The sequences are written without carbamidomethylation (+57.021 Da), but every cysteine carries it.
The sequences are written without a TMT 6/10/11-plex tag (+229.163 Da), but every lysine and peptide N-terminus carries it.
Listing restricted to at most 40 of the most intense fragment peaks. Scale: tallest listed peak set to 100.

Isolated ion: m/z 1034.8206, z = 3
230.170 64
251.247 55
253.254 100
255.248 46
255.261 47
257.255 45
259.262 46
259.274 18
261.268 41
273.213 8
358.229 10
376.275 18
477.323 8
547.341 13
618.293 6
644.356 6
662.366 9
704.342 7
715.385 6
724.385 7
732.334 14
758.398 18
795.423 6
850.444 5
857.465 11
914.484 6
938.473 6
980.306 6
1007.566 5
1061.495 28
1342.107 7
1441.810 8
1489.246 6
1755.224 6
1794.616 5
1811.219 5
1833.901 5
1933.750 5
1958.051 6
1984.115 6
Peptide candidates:
1. QATGGNVGTNQGTMDEYNPFEDGNK (prob. 90%)
Modifications: only the fixed ones
Elemental formula: C124[13C]8H202N34[15N]2O48S
Share of listed intensity explained: 22%
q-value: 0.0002
Protein match: Secretory carrier-associated membrane protein (MGAL_10B060579, A0A8B6C9U9)
Protein positions: 26-50
Protein's organism: Mytilus galloprovincialis
Measured neutral mass: 3101.440 Da
Order not shown by the fragments: A2-G5, T9-P19, F20-E21, G23-N24
What each peak is: [(376.275, "y1"), (547.341, "y3"), (662.366, "y4"), (938.473, "y6"), (358.229, "b1"), (644.356, "b5"), (758.398, "b6"), (857.465, "b7"), (914.484, "b8"), (230.170, "intact tag")]

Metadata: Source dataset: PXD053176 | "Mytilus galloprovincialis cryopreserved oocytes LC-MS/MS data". The biological source of the sample is Mytilus galloprovincialis. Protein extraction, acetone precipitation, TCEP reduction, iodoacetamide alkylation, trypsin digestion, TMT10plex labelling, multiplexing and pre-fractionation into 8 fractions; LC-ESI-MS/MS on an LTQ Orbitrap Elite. The sample: material: oocytes; multiplexed conditions: seawater control, DMSO 1.5 M, ethylene glycol 1.5 M, each cryoprotectant with flash freezing or monitored slow freezing; fraction: 3. Proteolysis was carried out with trypsin. Run on LTQ Orbitrap Elite.